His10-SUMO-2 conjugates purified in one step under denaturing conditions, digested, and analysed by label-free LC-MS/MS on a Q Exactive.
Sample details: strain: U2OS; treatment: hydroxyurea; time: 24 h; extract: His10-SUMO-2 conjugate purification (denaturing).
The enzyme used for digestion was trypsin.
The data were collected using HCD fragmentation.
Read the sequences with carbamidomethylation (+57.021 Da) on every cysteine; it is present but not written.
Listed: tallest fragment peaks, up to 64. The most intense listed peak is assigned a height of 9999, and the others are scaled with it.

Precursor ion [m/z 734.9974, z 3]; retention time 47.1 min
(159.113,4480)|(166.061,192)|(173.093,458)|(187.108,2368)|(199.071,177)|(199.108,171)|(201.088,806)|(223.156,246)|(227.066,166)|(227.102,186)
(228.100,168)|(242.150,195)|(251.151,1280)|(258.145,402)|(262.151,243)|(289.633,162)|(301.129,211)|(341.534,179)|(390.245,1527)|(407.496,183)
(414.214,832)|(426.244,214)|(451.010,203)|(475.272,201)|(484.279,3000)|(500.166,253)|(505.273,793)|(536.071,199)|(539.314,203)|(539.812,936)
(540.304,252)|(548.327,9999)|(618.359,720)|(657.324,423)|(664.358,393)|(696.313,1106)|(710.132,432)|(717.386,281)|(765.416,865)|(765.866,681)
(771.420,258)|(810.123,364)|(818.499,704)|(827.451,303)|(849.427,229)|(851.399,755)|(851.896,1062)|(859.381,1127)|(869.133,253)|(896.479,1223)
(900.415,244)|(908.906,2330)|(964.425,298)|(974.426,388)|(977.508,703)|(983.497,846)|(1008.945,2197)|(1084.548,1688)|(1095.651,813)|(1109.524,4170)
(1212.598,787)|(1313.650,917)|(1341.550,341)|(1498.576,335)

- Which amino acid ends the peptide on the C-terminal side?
  Lysine (K)

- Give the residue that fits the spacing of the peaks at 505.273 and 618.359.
  The gap amounts to 113.086; the matching residue is leucine or isoleucine (L/I) at residue mass 113.084.

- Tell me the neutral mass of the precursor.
  Multiplying (m/z − 1.00728) by 3 gives a neutral mass of 2201.970 Da.

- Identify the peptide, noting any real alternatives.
  SVAEN[Deamidated]GDTDTQTSMFLDSRK - 99%

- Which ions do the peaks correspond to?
  159.11: a2, 187.11: b2, 258.15: b3, 390.25: y3, 505.27: y4, 618.36: y5, 657.32: y11(2+), 765.42: y6, 851.40: y15(2+), 851.90: y15(2+) 13C, 896.48: y7, 908.91: y16(2+), 964.43: y17-18(2+), 983.50: y8, 1008.95: y18(2+), 1084.55: y9, 1212.60: y10, 1313.65: y11

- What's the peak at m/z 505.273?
  Peak m/z 505.273 -> y4: the last 4 residues (DSRK), charge 1+.

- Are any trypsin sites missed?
  After R19; 1 in total.